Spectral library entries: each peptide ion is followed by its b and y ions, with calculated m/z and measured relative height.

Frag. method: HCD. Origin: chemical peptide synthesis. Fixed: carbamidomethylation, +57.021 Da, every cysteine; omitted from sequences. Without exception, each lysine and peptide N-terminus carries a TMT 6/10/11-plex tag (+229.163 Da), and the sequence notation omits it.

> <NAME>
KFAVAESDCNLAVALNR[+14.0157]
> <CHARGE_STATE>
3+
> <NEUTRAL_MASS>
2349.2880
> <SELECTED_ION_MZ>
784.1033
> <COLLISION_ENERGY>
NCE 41
mz	Intensity	Annotation
189.135	38.0	y1
294.218	13.0	b1²⁺
303.178	6.0	y2
367.752	37.0	b2²⁺
403.270	100.0	b3²⁺
416.262	8.0	y3
452.805	61.0	b4²⁺
487.299	29.0	y4
488.323	41.0	b5²⁺
552.845	39.0	b6²⁺
586.367	29.0	y5
587.428	13.0	b1
596.361	15.0	b7²⁺
653.874	58.0	b8²⁺
657.404	47.0	y6
733.889	17.0	b9²⁺
770.488	15.0	y7
790.911	35.0	b10²⁺
805.534	20.0	b3
847.453	6.0	b11²⁺
884.531	11.0	y8
904.602	14.0	b4
975.639	7.0	b5
1044.562	15.0	y9
1104.682	6.0	b6
1159.589	5.0	y10
1246.621	8.0	y11
1306.741	6.0	b8
1375.663	4.0	y12
1446.701	5.0	y13
1616.806	2.0	y15
1763.875	2.0	y16

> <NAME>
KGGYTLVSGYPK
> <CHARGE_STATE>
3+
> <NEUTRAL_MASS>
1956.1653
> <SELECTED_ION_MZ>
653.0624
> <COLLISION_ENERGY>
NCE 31
mz	Intensity	Annotation
237.168	11.0	y2²⁺
294.218	2.0	b1²⁺
318.700	2.0	y3²⁺
351.239	2.0	b3²⁺
376.276	10.0	y1
432.771	7.0	b4²⁺
473.328	100.0	y2
483.295	39.0	b5²⁺
539.837	72.0	b6²⁺
587.428	2.0	b1
589.371	62.0	b7²⁺
632.887	28.0	b8²⁺
636.392	8.0	y3
661.398	30.0	b9²⁺
693.413	23.0	y4
742.929	18.0	b10²⁺
780.445	42.0	y5
864.534	3.0	b4
879.514	12.0	y6
965.582	2.0	b5
992.598	3.0	y7
1078.666	3.0	b6
1093.646	2.0	y8
1177.734	1.0	b7

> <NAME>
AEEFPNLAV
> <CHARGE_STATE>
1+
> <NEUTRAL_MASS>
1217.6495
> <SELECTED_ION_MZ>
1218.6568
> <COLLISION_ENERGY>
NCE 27
mz	Intensity	Annotation
301.207	5.0	b1
430.250	13.0	b2
513.303	10.0	y5
559.292	37.0	b3
660.372	6.0	y6
706.361	100.0	b4
803.414	5.0	b5
917.457	18.0	b6
918.457	2.0	y8
1030.541	39.0	b7
1101.578	38.0	b8

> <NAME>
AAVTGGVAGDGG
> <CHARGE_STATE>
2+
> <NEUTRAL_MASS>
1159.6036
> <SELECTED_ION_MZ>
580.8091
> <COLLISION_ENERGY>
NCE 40
mz	Intensity	Annotation
133.061	13.0	y2
248.088	5.0	y3
301.207	13.0	b1
305.109	1.0	y4
372.244	26.0	b2
376.146	1.0	y5
471.313	28.0	b3
572.361	12.0	b4
629.382	18.0	b5
686.403	100.0	b6
785.472	23.0	b7
856.509	4.0	b8
913.530	2.0	b9

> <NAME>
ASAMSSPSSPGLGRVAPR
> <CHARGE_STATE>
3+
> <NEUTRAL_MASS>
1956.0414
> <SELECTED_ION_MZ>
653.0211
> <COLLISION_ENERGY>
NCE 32
mz	Intensity	Annotation
175.119	37.0	y1
272.172	19.0	y2
301.207	44.0	b1
328.204	5.0	y6²⁺
343.209	12.0	y3
388.239	17.0	b2
442.277	17.0	y4
459.276	30.0	b3
461.783	42.0	y9²⁺
505.299	23.0	y10²⁺
590.317	32.0	b4
597.341	43.0	y12²⁺
640.857	22.0	y13²⁺
677.349	42.0	b5
684.373	39.0	y14²⁺
749.893	34.0	y15²⁺
758.393	25.0	b14²⁺
764.381	100.0	b6
785.412	25.0	y16²⁺
807.927	10.0	b15²⁺
828.928	78.0	y17²⁺
843.446	36.0	b16²⁺
891.972	28.0	b17²⁺
922.558	15.0	y9
948.466	14.0	b8
1035.498	21.0	b9

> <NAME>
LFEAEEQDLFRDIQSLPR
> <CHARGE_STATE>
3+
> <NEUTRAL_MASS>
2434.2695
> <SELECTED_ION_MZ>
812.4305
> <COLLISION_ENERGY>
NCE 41
mz	Intensity	Annotation
175.119	51.6	y1
272.172	83.9	y2
343.254	81.7	b1
385.256	19.4	y3
472.288	22.6	y4
490.323	49.5	b2
600.346	23.7	y5
619.365	76.4	b3
622.859	97.9	y10²⁺
690.402	63.4	b4
713.430	100.0	y6
744.402	32.3	y12²⁺
808.923	12.9	y13²⁺
819.445	79.6	b5
828.457	49.5	y7
861.930	26.9	b12²⁺
908.963	21.5	y15²⁺
918.472	16.1	b13²⁺
948.488	30.1	b6
1047.019	19.4	y17²⁺
1191.573	36.5	b8

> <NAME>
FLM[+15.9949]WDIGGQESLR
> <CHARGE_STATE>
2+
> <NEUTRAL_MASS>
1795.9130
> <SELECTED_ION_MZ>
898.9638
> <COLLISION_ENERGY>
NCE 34
mz	Intensity	Annotation
175.119	24.0	y1
288.203	5.0	y2
375.235	21.0	y3
377.239	60.0	b1
490.323	40.0	b2
504.278	2.0	y4
637.358	12.0	b3
689.358	7.0	y6
746.379	21.0	y7
823.437	2.0	b4
859.463	100.0	y8
938.464	24.0	b5
974.490	18.0	y9
1051.548	8.0	b6
1108.570	2.0	b7
1160.569	28.0	y10
1165.591	2.0	b8
1307.605	2.0	y11
1420.689	4.0	y12

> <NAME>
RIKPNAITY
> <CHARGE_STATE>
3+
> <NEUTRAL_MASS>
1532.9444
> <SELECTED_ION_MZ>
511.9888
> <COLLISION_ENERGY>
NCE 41
mz	Intensity	Annotation
182.081	32.0	y1
193.639	3.0	b1²⁺
283.129	18.0	y2
386.271	9.0	b1
428.810	7.0	b3²⁺
499.355	4.0	b2
534.358	100.0	b5²⁺
569.877	51.0	b6²⁺
626.419	8.0	b7²⁺
1067.709	7.0	b5
1138.746	4.0	b6

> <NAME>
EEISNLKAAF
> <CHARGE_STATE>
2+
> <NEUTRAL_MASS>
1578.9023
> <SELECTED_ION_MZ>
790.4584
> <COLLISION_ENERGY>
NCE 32
mz	Intensity	Annotation
166.086	1.0	y1
359.213	22.0	b1
488.255	37.0	b2
601.339	22.0	b3
636.882	79.0	b7²⁺
665.418	19.0	y4
672.400	81.0	b8²⁺
688.371	10.0	b4
707.919	100.0	b9²⁺
778.502	10.0	y5
802.414	19.0	b5
892.545	8.0	y6
915.498	16.0	b6
979.577	24.0	y7
1092.661	14.0	y8
1221.704	14.0	y9

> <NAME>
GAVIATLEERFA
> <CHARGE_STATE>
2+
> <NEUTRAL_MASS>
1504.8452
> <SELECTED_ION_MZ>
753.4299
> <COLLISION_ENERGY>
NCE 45
mz	Intensity	Annotation
237.123	15.0	y2
287.192	39.0	b1
358.229	81.0	b2
393.224	28.0	y3
433.224	2.0	y7²⁺
457.297	100.0	b3
522.267	30.0	y4
570.381	62.0	b4
635.372	2.0	b10²⁺
641.418	51.0	b5
651.310	3.0	y5
742.466	31.0	b6
764.394	3.0	y6
855.550	5.0	b7
865.441	5.0	y7
936.479	6.0	y8
984.593	5.0	b8
1049.563	4.0	y9
1113.635	2.0	b9
1148.631	3.0	y10

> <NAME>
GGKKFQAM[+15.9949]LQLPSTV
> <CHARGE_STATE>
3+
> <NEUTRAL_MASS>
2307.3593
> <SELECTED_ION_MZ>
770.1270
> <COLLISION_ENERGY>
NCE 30
mz	Intensity	Annotation
118.086	1.3	y1
219.134	24.0	y2
306.166	5.3	y3
403.219	72.0	y4
516.303	13.3	y5
529.868	1.3	b4²⁺
603.402	1.3	b5²⁺
667.432	4.0	b6²⁺
702.950	6.7	b7²⁺
776.468	10.7	b8²⁺
833.010	14.7	b9²⁺
897.039	85.4	b10²⁺
953.581	100.0	b11²⁺
1045.624	6.7	b13²⁺

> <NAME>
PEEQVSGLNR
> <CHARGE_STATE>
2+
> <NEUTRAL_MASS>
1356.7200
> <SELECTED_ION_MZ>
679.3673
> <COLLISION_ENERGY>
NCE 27
mz	Intensity	Annotation
175.119	100.0	y1
289.162	10.0	y2
456.266	52.0	b2
459.267	15.0	y4
546.299	16.0	y5
585.308	42.0	b3
645.368	18.0	y6
713.367	27.0	b4
773.426	26.0	y7
812.435	28.0	b5
899.467	13.0	b6
902.469	36.0	y8
956.489	18.0	b7
1069.573	21.0	b8
1183.616	28.0	b9